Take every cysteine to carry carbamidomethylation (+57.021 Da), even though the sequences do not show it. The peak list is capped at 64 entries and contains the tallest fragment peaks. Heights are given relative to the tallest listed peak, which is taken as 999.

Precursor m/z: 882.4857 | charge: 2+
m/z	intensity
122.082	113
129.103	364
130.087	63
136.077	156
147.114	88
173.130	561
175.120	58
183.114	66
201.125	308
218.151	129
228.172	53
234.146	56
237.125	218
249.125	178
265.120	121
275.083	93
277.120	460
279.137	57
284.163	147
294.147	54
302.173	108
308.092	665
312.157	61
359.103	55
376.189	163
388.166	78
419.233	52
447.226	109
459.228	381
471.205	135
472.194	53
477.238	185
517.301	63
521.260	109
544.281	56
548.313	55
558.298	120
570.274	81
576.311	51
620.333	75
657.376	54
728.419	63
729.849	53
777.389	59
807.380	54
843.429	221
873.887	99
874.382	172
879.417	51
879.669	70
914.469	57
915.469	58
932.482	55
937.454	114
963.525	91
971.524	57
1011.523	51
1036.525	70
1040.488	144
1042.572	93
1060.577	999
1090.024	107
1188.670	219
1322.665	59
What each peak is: 129.103: y1-H2O, 130.087: y1-NH3, 136.077: Y immonium, 147.114: y1, 201.125: y2-NH3, 218.151: y2, 228.172: VK internal, 249.125: a2, 277.120: b2, 376.189: b3, 447.226: PSYV internal, 459.228: b4-H2O, 477.238: b4, 517.301: y5, 544.281: PPSYV internal, 548.313: a5, 558.298: b5-H2O, 576.311: b5, 963.525: y9, 1042.572: y10-H2O, 1060.577: y10, 1188.670: y11
Peptide candidates: {"FEVTVKPPSYVLADAK": 0.99}
Modifications: none
Molecular formula: C83H130N18O24
Monoisotopic mass: 1762.9505 Da
Error: +3.6 ppm
Precursor neutral mass: 1762.957 Da
Likely also present: TVTYVADETGFHADVVTSEVGTESK, charge 3, m/z 881.43; its peaks: 234.146: y2, 302.173: b3, 521.260: y5, 620.333: y6, 879.417: b8, 937.454: y9, 1036.525: y10

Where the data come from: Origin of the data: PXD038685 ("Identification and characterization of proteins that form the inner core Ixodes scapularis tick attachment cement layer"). Species listed for the study: Ixodes scapularis and Oryctolagus cuniculus. Experimental condition: extract: urea protein extract, trypsin digest. Enzyme used for proteolysis: trypsin. Instrument of acquisition: Q Exactive HF.